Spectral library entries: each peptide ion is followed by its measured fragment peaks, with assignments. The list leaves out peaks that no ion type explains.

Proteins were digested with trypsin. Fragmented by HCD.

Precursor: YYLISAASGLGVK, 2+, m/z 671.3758
* pk 115.087 7 (internal-AA-CO)
* pk 129.102 45 (y1-H2O)
* pk 130.086 9 (y1-NH3)
* pk 136.076 100 (immonium Y)
* pk 143.082 5 (internal-AA)
* pk 147.113 16 (y1)
* pk 157.097 10 (internal-GV)
* pk 173.129 8 (internal-IS-CO)
* pk 201.124 12 (internal-IS)
* pk 249.160 5 (internal-YL-CO)
* pk 277.155 5 (internal-YL)
* pk 299.139 100 (a2)
* pk 303.203 14 (y3)
* pk 315.167 5 (internal-SGLG)
* pk 327.134 79 (b2)
* pk 416.288 5 (y4)
* pk 440.219 18 (b3)
* pk 473.309 9 (y5)
* pk 560.341 16 (y6)
* pk 631.379 16 (y7)
* pk 702.416 18 (y8)
* pk 789.447 77 (y9)
* pk 902.531 42 (y10)
* pk 1015.616 35 (y11)
How sure: 0.99

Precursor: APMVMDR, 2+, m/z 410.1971
* pk 104.053 9 (immonium M)
* pk 141.102 33 (a2)
* pk 169.097 16 (b2)
* pk 175.119 31 (y1)
* pk 273.119 5 (y2-NH3)
* pk 374.678 26 (y6²⁺)
* pk 404.160 7 (y3-NH3)
* pk 421.187 24 (y3)
* pk 520.255 70 (y4)
* pk 651.296 100 (y5)
* pk 748.349 12 (y6)
How sure: 0.99

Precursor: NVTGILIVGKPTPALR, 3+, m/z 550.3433
* pk 141.102 18 (internal-PA-CO)
* pk 157.134 7 (internal-AL-CO)
* pk 169.098 16 (internal-PA)
* pk 171.113 6 (internal-GI)
* pk 175.119 13 (y1)
* pk 185.128 6 (internal-AL)
* pk 186.124 100 (a2)
* pk 199.108 4 (internal-PT)
* pk 199.181 9 (internal-IL-CO)
* pk 201.124 5 (internal-VT)
* pk 214.119 19 (b2)
* pk 227.176 11 (internal-IL)
* pk 272.161 24 (internal-TGI)
* pk 284.198 11 (internal-GIL)
* pk 285.192 4 (internal-VGK)
* pk 327.700 5 (y6²⁺)
* pk 385.245 25 (internal-TGIL)
* pk 456.291 9 (y4)
* pk 469.793 9 (y9²⁺)
* pk 526.335 9 (y10²⁺)
* pk 582.878 12 (y11²⁺)
* pk 654.394 56 (y6)
* pk 718.453 20 (y14²⁺)
* pk 782.488 7 (y7)
* pk 839.511 54 (y8)
* pk 938.578 55 (y9)
* pk 1051.665 21 (y10)
* pk 1164.745 8 (y11)
How sure: 0.99

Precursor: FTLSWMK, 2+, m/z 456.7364
* pk 104.053 3 (immonium M)
* pk 120.081 100 (immonium F)
* pk 129.102 7 (y1-H2O)
* pk 130.086 5 (y1-NH3)
* pk 147.113 9 (y1)
* pk 159.092 19 (immonium W)
* pk 187.144 6 (internal-TL-CO)
* pk 197.129 2 (internal-TL-H2O)
* pk 201.124 1 (internal-LS)
* pk 215.139 3 (internal-TL)
* pk 221.129 23 (a2)
* pk 231.113 6 (b2-H2O)
* pk 246.124 3 (internal-SW-CO)
* pk 249.123 5 (b2)
* pk 260.143 2 (y2-H2O)
* pk 274.119 9 (internal-SW)
* pk 278.154 17 (y2)
* pk 284.161 1 (internal-TLS-H2O)
* pk 290.133 3 (internal-WM-CO)
* pk 302.171 3 (internal-TLS)
* pk 318.128 1 (internal-WM)
* pk 369.193 9 (internal-LSW-H2O)
* pk 387.202 4 (internal-LSW)
* pk 464.233 9 (y3)
* pk 551.265 17 (y4)
* pk 646.339 2 (y5-H2O)
* pk 664.349 18 (y5)
* pk 747.388 1 (y6-H2O)
* pk 765.397 15 (y6)
How sure: 0.99

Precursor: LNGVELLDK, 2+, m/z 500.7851
* pk 102.055 13 (immonium E)
* pk 129.102 35 (y1-H2O)
* pk 130.086 18 (y1-NH3)
* pk 147.113 45 (y1)
* pk 157.097 22 (internal-GV)
* pk 172.072 17 (internal-NG)
* pk 200.140 17 (a2)
* pk 211.108 44 (b2-NH3)
* pk 215.139 7 (internal-EL-CO)
* pk 228.135 37 (b2)
* pk 229.119 10 (internal-VE)
* pk 243.134 18 (internal-EL)
* pk 244.129 7 (y2-H2O)
* pk 262.140 77 (y2)
* pk 268.130 7 (b3-NH3)
* pk 271.141 13 (internal-NGV)
* pk 285.156 15 (b3)
* pk 286.140 38 (internal-GVE)
* pk 342.203 10 (internal-VEL)
* pk 367.197 8 (b4-NH3)
* pk 375.224 61 (y3)
* pk 399.224 30 (internal-GVEL)
* pk 400.183 18 (internal-NGVE)
* pk 488.308 47 (y4)
* pk 496.240 13 (b5-NH3)
* pk 513.266 14 (b5)
* pk 599.341 25 (y5-H2O)
* pk 617.351 88 (y5)
* pk 716.421 18 (y6)
* pk 773.440 100 (y7)
* pk 870.457 38 (y8-NH3)
* pk 887.484 83 (y8)
How sure: 0.90

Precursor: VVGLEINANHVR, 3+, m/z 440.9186
* pk 102.055 16 (immonium E)
* pk 110.071 17 (immonium H)
* pk 129.103 6 (internal-VG-CO)
* pk 143.118 85 (internal-GL-CO)
* pk 157.097 4 (internal-VG)
* pk 158.093 4 (y1-NH3)
* pk 171.113 44 (internal-GL)
* pk 171.149 100 (a2)
* pk 175.119 22 (y1)
* pk 199.144 18 (b2)
* pk 215.139 19 (internal-LE-CO)
* pk 228.135 3 (internal-IN)
* pk 243.134 10 (internal-LE)
* pk 256.167 6 (b3)
* pk 270.181 4 (internal-VGL)
* pk 274.188 10 (y2)
* pk 298.667 3 (y5²⁺)
* pk 300.156 23 (internal-GLE)
* pk 355.687 9 (y6²⁺)
* pk 394.219 3 (y3-NH3)
* pk 399.224 4 (internal-VGLE)
* pk 411.247 11 (y3)
* pk 412.230 10 (y7²⁺)
* pk 467.747 11 (y8-H2O²⁺)
* pk 476.752 5 (y8²⁺)
* pk 508.264 4 (y4-NH3)
* pk 525.290 19 (y4)
* pk 561.805 7 (y10²⁺)
* pk 596.327 30 (y5)
* pk 693.344 11 (y6-NH3)
* pk 710.370 82 (y6)
* pk 806.426 5 (y7-NH3)
* pk 823.455 46 (y7)
* pk 934.485 6 (y8-H2O)
* pk 935.470 6 (y8-NH3)
* pk 952.497 30 (y8)
* pk 1122.598 3 (y10)
How sure: 0.99